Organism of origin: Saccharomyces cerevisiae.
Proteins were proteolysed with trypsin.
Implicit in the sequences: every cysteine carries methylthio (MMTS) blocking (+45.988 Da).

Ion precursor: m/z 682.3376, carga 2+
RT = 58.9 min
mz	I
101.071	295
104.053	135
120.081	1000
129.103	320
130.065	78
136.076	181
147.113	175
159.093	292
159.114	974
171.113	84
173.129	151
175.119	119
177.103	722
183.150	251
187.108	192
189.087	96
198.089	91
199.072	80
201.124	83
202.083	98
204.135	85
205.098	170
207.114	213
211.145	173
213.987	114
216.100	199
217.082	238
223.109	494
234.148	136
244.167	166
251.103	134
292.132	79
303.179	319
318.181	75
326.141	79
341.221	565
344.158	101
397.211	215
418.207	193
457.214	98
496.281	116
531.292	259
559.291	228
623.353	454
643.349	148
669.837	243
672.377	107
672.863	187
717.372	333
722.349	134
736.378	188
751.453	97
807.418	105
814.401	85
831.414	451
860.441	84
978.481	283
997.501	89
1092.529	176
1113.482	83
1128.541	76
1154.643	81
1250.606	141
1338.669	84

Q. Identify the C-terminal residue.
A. That is arginine (R).

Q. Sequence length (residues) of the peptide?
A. A total of 12 residues.

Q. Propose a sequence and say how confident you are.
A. LGTNFNWIDGAR, highly likely

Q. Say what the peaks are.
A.
  120.08 immonium F
  159.09 immonium W
  171.11 b2
  175.12 y1
  244.17 a3
  303.18 y3
  418.21 y4
  531.29 y5
  717.37 y6
  831.41 y7
  978.48 y8
  1092.53 y9
  1250.61 y11

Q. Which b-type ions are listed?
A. b2.